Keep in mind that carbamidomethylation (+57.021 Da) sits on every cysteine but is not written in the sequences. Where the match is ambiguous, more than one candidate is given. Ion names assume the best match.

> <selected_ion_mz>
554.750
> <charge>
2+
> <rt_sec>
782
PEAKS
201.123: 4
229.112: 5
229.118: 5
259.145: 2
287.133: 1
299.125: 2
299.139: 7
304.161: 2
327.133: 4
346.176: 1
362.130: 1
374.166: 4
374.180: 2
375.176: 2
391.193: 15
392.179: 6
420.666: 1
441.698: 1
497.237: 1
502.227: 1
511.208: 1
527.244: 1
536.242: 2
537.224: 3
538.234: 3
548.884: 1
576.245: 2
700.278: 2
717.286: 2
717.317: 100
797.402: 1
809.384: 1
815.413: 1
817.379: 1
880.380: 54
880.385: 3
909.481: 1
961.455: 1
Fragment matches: 304.161 (y2), 391.193 (y3), 717.317 (y5), 880.385 (y6), 497.237 (y7 2+), 229.118 (b2), 392.179 (b3), 287.133 (y2-NH3), 536.242 (y4-H2O), 374.166 (b3-H2O), 201.123 (a2), 299.139 (internal YY-CO), 327.133 (internal YY)
Putative peptide: DLYYYSER 0.99
Formula: C51H69N11O17 | Matched intensity: 62% | Neutral mass: 1107.485 Da | Residues whose order the peaks leave open: E7-R8

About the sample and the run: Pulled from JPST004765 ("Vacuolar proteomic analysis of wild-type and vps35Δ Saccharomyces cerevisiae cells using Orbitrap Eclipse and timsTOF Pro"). Source organism: Saccharomyces cerevisiae. The protease used was trypsin.